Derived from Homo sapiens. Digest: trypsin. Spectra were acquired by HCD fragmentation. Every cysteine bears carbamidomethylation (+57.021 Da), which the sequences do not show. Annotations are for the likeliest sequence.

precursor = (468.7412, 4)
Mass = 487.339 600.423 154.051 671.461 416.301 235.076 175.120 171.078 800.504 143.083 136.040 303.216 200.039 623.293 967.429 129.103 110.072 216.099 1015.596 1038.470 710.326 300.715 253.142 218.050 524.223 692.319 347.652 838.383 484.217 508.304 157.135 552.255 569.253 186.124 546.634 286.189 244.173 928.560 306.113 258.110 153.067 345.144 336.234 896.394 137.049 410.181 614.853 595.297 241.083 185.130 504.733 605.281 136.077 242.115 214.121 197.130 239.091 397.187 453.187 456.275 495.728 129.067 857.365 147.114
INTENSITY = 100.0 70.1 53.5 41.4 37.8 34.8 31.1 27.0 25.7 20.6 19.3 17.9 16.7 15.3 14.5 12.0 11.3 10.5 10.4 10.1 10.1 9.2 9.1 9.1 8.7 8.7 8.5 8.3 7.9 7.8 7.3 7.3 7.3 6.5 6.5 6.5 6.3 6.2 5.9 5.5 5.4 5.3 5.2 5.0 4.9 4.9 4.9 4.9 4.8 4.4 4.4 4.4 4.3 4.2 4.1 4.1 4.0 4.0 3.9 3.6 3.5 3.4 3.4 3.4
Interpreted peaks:
y1 +R 175.120
y2 +K 303.216
y3 +I 416.301
y4 +A 487.339
y4++ 244.173
y5 +L 600.423
y5++ 300.715
y6 +A 671.461
y6++ 336.234
y7 +E 800.504
y8 +Q 928.560
y9 +S 1015.596
y9++ 508.304
y11++ +NV 614.853
y16+++ 546.634
b2 +SM[Oxidation] 235.076
b3 +A 306.113
b9 857.365
y2-NH3 286.189
y8-NH3++ 456.275
b2-CH4SO 171.078
b3-CH4SO 242.115
int AG 129.067
int AL-CO 157.135
int AL 185.130
int NV-CO 186.124
int NV 214.121
int SQ 216.099
int QE 258.110
int SQE 345.144
H immonium 110.072
Call: SM[Oxidation]AGSGHNVSQEALAIKR (confidence 0.99)
Chemical formula: C76H130N26O27S
Error: +2.0 ppm
Share of listed intensity explained: 63%
Protein match: CMP-N-acetylneuraminate-beta-galactosamide-alpha-2,3-sialyltransferase 4 (ST3GAL4, Q11206)
Location: 303-320